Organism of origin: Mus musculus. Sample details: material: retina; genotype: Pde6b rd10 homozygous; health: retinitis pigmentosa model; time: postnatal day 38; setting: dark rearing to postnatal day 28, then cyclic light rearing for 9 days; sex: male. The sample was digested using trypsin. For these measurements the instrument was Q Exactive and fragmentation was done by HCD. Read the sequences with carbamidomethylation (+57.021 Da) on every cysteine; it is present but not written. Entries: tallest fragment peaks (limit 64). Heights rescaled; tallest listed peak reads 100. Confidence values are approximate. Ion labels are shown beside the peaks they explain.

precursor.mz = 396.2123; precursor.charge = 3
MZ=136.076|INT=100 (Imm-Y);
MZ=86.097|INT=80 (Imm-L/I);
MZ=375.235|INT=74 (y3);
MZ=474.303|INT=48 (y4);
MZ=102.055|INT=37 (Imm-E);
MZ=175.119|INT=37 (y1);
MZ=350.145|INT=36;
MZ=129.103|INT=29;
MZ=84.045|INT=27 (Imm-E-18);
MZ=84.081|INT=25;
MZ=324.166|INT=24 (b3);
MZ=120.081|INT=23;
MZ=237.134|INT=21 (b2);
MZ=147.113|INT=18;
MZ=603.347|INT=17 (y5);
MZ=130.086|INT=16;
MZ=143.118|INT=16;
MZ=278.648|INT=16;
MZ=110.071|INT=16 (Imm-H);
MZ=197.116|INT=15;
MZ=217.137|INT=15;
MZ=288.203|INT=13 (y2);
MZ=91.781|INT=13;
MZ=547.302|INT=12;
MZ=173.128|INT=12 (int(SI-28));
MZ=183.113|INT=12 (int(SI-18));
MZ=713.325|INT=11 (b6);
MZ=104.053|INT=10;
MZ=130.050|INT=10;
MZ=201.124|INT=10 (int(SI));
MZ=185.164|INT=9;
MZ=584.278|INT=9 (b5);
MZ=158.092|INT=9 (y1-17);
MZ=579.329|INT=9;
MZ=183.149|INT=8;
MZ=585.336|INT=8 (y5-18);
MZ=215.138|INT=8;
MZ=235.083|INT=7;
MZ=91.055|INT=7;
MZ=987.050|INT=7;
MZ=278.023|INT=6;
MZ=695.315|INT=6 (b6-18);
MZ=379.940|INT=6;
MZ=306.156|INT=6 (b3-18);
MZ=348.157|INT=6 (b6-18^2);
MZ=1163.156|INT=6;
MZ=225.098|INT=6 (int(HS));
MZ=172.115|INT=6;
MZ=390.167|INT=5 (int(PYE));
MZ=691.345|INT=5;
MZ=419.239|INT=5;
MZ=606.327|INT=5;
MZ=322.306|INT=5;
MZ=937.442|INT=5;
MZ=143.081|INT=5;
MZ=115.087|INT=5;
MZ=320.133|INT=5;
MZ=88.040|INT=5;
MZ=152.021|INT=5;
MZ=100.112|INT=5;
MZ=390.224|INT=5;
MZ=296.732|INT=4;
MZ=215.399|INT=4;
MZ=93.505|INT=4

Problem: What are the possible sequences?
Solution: VHSPYEVSIR
Match confidence: very strong, 99%

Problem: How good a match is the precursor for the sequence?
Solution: The error is +0.7 ppm relative to the theoretical m/z of 396.2120.

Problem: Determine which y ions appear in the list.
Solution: y1, y2, y3, y4 and y5.

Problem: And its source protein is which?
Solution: Synaptosomal-associated protein 47 (Snap47, Q8R570), residues 259 to 268.

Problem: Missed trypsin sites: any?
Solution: No site was missed.